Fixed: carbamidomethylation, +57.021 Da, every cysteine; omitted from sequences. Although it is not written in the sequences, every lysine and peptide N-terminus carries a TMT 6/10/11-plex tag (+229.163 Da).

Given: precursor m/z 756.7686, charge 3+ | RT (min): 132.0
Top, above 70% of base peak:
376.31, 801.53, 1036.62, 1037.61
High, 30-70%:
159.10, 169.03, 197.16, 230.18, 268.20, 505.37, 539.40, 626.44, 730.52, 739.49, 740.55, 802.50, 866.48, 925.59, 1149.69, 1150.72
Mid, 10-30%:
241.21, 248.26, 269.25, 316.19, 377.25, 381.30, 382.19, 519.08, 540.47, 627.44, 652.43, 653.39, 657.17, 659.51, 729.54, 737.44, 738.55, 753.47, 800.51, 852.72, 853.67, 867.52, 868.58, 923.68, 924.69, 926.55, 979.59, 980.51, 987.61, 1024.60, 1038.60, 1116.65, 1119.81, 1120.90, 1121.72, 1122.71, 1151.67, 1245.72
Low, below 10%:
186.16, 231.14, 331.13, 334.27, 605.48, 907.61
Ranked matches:
#1 TQYDEIGIPVALLSYK, probability 99%
Chemical formula: C100[13C]8H172N20[15N]2O30 | Calculated mass: 2267.2819 Da | Mass error: +0.9 ppm | Explained intensity: 43% | Bond coverage: 11 of 15 | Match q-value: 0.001 | Protein match: Signal peptide peptidase-like 2B (SPPL2B, Q8TCT7) | Residues: 131-146 | Taxon: Homo sapiens | Measured neutral mass: 2267.284 Da
Interpreted peaks:
376.31 y1
377.25 y1 isotope
539.40 y2
540.47 y2 isotope
626.44 y3
627.44 y3 isotope
737.44 b4
738.55 b4 isotope
739.49 y4
852.72 y5
866.48 b5
867.52 b5 isotope
923.68 y6
924.69 y6 isotope
979.59 b6
980.51 b6 isotope
1036.62 b7
1037.61 b7 isotope
1119.81 y8
1120.90 y8 isotope
1149.69 b8

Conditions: The sample under study is from Homo sapiens. Proteolysis: trypsin. Spectra were recorded on Orbitrap Fusion using HCD fragmentation. Fragment m/z values are accurate only to about 0.5.